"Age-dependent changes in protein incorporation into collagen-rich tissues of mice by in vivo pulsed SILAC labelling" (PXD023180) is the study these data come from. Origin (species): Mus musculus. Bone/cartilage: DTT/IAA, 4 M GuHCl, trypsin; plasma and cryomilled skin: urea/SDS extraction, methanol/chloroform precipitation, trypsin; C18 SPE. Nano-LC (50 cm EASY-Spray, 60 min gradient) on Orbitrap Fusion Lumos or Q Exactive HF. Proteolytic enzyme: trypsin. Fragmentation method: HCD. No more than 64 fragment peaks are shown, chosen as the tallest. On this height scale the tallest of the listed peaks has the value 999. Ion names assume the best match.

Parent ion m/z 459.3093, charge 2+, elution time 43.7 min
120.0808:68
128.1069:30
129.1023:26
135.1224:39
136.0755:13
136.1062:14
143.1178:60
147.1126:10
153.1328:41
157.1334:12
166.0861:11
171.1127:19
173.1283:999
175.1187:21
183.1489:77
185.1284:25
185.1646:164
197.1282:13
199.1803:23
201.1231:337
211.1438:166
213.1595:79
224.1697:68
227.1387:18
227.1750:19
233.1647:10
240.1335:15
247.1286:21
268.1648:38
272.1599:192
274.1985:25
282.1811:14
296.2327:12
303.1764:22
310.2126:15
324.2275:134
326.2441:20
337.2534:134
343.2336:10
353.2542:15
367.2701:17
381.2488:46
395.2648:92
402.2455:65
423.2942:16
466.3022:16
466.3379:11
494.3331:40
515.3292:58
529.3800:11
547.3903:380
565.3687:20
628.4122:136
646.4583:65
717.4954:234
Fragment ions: 135.1224 y1-H2O+ | 136.1062 y1-NH3+ | 143.1178 AV-CO internal | 153.1328 y1+ | 157.1334 LA-CO internal | 171.1127 AV internal | 173.1283 a2+ | 183.1489 PI-CO internal | 185.1284 LA internal | 197.1282 VP internal | 199.1803 II-CO internal | 201.1231 b2+ | 211.1438 PI internal | 224.1697 y2+ | 227.1750 II internal | 268.1648 AVP internal | 272.1599 b3+ | 274.1985 y5++ | 310.2126 VPI internal | 324.2275 PII internal | 337.2534 y3+ | 381.2488 LAVP internal | 395.2648 PIIA internal | 423.2942 VPII internal | 547.3903 y5+ | 646.4583 y6+ | 717.4954 y7+
Candidate: SLAVPIIAK(+6) (confidence 99%)
Theoretical neutral mass: 916.6053 Da | Backbone bonds with an ion: 6 of 8 | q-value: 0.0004 | Order taken from the database: S1-L2, P5-I6